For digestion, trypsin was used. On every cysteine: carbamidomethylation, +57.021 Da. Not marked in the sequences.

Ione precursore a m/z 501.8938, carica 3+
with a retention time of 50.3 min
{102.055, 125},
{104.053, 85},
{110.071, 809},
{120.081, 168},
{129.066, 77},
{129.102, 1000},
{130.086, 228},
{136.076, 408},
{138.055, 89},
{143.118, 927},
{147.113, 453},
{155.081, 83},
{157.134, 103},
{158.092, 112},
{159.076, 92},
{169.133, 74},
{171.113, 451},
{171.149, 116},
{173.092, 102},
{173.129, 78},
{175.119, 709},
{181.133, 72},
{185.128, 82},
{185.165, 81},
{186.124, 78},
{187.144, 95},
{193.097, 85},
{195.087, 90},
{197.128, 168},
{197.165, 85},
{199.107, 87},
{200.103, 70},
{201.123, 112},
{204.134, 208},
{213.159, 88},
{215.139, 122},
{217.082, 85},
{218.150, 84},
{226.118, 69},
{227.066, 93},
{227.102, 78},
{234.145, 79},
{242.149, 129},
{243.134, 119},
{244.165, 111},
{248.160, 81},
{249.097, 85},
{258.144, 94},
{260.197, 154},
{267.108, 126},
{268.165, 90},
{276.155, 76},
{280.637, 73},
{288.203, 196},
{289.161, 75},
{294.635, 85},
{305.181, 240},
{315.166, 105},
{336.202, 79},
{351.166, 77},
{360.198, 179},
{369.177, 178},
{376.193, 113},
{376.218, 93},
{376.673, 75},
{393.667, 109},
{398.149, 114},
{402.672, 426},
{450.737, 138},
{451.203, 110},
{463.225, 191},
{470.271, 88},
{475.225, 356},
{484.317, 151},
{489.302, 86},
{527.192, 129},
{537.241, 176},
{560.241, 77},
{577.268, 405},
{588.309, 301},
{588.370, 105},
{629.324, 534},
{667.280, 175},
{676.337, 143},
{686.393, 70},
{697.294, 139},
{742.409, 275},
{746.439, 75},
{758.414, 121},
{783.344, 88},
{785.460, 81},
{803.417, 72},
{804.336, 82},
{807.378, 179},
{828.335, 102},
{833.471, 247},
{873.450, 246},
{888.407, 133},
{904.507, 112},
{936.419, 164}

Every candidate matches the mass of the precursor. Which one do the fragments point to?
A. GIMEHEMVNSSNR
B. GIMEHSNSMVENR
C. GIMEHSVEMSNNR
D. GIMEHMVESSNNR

Chosen: A (GIMEHEMVNSSNR).

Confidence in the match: 99%
Labelled peaks:
102.055,imm E
104.053,imm M
110.071,imm H
143.118,a2
158.092,y1-NH3
171.113,b2
175.119,y1
289.161,y2
376.193,y3
398.149,int. MEH
463.225,y4
527.192,int. MEHE
537.241,y9^2+
560.241,y5-NH3
577.268,y5
667.280,y11^2+
676.337,y6
697.294,b6
807.378,y7
828.335,b7
936.419,y8
Probably mixed in: VASSAVLASAK (2+, m/z 502.29): y1 147.113, y2 218.150, b3 258.144, y3 305.181, y4 376.218, y5 489.302, y6 588.370, y8 746.439, y9 833.471, y10 904.507